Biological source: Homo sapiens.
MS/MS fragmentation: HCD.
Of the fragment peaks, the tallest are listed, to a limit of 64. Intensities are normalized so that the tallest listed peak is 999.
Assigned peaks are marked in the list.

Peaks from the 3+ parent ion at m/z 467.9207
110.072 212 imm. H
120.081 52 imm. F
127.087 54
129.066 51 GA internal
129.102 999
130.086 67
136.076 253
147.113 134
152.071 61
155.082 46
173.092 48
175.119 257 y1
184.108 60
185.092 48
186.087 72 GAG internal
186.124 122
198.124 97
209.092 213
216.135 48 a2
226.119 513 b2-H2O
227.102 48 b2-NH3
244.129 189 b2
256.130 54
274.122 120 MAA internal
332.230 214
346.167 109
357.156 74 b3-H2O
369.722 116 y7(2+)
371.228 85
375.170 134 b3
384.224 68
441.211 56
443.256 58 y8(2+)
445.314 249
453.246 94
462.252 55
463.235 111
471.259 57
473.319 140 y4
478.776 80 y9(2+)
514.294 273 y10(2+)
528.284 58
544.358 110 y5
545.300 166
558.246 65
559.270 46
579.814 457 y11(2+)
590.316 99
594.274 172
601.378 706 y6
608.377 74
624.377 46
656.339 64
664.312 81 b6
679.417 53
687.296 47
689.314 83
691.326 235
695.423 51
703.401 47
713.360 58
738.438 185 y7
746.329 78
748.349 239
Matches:
- DKMAAFHGAGLKR	99%
PTMs: none
Chemical formula: C61H100N20O16S
Mass error: +4.0 ppm
Intensity explained: 44%
Backbone bonds with an ion: 9 of 12
Precursor neutral mass: 1400.740 Da
Order not fixed by the main ion series: D1-K2, G10-K12